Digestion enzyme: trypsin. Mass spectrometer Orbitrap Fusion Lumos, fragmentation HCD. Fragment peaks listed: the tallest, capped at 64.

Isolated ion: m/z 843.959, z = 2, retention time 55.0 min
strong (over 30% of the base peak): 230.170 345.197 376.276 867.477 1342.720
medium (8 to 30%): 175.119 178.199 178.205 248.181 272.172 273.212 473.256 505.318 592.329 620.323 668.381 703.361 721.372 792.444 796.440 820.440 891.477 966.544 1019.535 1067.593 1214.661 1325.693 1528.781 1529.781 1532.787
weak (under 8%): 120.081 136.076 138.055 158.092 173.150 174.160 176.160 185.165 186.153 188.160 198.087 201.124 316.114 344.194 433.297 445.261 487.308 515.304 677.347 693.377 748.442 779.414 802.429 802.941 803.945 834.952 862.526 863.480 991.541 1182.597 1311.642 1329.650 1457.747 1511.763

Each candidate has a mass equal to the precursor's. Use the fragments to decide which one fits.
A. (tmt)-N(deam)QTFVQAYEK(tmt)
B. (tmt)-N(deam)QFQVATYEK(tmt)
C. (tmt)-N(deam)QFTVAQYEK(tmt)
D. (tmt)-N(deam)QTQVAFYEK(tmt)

Best fit: C

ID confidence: 99%
Explained peaks:
mz,ion
120.081,F immonium
136.076,Y immonium
201.124,internal TV
230.170,whole tag
345.197,b(1)
376.276,y(1)
445.261,a(2)
473.256,b(2)
487.308,y(2)-H2O
505.318,y(2)
592.329,a(3)
620.323,b(3)
668.381,y(3)
693.377,a(4)
703.361,b(4)-H2O
721.372,b(4)
779.414,y(4)-NH3
792.444,a(5)
796.440,y(4)
802.429,b(5)-H2O
820.440,b(5)
834.952,prec-H2O^2
863.480,a(6)
867.477,y(5)
891.477,b(6)
966.544,y(6)
991.541,a(7)
1019.535,b(7)
1067.593,y(7)
1182.597,b(8)
1214.661,y(8)
1311.642,b(9)
1325.693,y(9)-NH3
1342.720,y(9)